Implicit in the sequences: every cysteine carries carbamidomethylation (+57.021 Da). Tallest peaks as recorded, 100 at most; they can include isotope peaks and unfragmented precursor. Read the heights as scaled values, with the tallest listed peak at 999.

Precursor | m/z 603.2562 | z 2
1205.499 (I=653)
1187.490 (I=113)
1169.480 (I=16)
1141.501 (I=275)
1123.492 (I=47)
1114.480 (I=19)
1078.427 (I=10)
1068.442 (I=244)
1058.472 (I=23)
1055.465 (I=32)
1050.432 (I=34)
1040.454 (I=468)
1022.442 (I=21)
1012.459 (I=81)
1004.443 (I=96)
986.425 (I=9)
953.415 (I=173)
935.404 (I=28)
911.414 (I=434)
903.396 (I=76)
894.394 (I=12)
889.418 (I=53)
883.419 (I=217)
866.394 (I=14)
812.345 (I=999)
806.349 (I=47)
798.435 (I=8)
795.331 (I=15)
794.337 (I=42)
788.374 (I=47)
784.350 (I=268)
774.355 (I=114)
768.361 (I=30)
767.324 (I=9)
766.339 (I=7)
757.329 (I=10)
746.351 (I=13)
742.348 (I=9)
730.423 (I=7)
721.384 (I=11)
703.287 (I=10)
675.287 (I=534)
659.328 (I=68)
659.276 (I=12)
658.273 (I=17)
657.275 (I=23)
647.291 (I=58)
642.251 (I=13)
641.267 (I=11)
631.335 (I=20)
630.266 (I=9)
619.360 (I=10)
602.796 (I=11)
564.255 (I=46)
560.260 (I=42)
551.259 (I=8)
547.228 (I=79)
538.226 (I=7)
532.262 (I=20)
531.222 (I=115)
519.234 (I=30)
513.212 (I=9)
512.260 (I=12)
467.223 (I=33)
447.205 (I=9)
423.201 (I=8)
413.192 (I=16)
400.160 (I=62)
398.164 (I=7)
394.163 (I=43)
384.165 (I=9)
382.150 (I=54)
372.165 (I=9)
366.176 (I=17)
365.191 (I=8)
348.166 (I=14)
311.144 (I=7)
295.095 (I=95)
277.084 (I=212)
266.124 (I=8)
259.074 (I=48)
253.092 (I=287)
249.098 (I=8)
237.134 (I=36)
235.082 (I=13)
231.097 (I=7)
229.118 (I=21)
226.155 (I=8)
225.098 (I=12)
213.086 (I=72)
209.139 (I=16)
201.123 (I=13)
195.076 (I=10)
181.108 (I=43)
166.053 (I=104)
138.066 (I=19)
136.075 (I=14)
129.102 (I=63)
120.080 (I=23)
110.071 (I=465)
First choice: HDFFQHVEM[+15.9949], almost certain, 99%
PTMs: oxidation on M9
Molecular formula: C54H72N14O16S
Theoretical neutral mass: 1204.4971 Da
Mass error: +0.6 ppm
Explained intensity: 82%
Bonds covered: 8 of 8
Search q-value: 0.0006
From protein: Splicing factor 3B subunit 3 (SF3B3, Q15393)
Precursor neutral mass: 1204.498 Da
Order taken from the database: none
Fragment assignments:
mz,ion
110.071,Imm-H
120.080,Imm-F
166.053,y1+
201.123,int(VE-CO)
209.139,int(HV-CO)
225.098,a2+
229.118,int(VE)
231.097,y2-CH4SO+
235.082,b2-H2O+
237.134,int(HV)
253.092,b2+
266.124,int(QH)
277.084,y2-H2O+
295.095,y2+
348.166,int(HVE-H2O)
365.191,int(QHV)
366.176,int(HVE)
372.165,a3+
382.150,b3-H2O+
394.163,y3+
398.164,b6-NH3++
400.160,b3+
413.192,int(FQH)
423.201,int(FFQ)
447.205,b7-H2O++
467.223,y4-CH4SO+
512.260,int(FQHV)
513.212,y4-H2O+
519.234,a4+
531.222,y4+
538.226,int(DFFQ)
547.228,b4+
560.260,int(FFQH)
641.267,y5-H2O+
642.251,y5-NH3+
647.291,a5+
657.275,b5-H2O+
658.273,b5-H2O+ M+1
659.276,b5-H2O+ M+2
675.287,b5+
742.348,y6-CH4SO+
784.350,a6+
794.337,b6-H2O+
806.349,y6+
812.345,b6+
883.419,a7+
889.418,y7-CH4SO+
894.394,b7-NH3+
911.414,b7+
935.404,y7-H2O+
953.415,y7+
1004.443,y8-CH4SO+
1012.459,a8+
1022.442,b8-H2O+
1040.454,b8+
1050.432,y8-H2O+
1068.442,y8+
1205.499,p+

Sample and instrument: Recorded for this sample: organism: Homo sapiens infected with Mycobacterium bovis BCG; strain: THP-1; material: macrophage-like cells (PMA-differentiated); treatment: infection with BCG-GFP; extract: HLA class I-bound peptides (W6/32 immunoprecipitation); fraction: pooled even HPLC fractions. Digestion enzyme: none used. Instrument | Orbitrap Fusion Lumos.